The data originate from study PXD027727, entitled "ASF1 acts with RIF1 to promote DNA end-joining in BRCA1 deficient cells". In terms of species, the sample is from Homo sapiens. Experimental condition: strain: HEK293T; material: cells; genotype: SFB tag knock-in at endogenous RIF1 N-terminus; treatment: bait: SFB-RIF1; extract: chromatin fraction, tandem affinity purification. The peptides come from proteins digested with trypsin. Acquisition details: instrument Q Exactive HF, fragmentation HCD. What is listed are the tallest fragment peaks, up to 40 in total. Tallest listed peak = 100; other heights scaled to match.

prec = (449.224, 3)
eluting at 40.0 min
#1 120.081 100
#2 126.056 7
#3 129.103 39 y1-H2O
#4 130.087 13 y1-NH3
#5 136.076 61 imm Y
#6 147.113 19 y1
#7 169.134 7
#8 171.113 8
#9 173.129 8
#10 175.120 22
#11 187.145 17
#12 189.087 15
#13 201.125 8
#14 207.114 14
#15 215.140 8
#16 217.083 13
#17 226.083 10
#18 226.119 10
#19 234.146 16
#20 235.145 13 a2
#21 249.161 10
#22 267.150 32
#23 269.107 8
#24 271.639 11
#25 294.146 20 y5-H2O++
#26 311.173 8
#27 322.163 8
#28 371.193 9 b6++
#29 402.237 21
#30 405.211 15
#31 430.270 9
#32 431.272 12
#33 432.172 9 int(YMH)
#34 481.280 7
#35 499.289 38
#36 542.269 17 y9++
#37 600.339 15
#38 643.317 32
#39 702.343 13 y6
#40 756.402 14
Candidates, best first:
  VYMHLPQTDNK (prob. 90%)
PTMs: none; Formula: C59H92N16O18S; Calculated monoisotopic mass: 1344.6496 Da; Bond coverage: 4 of 10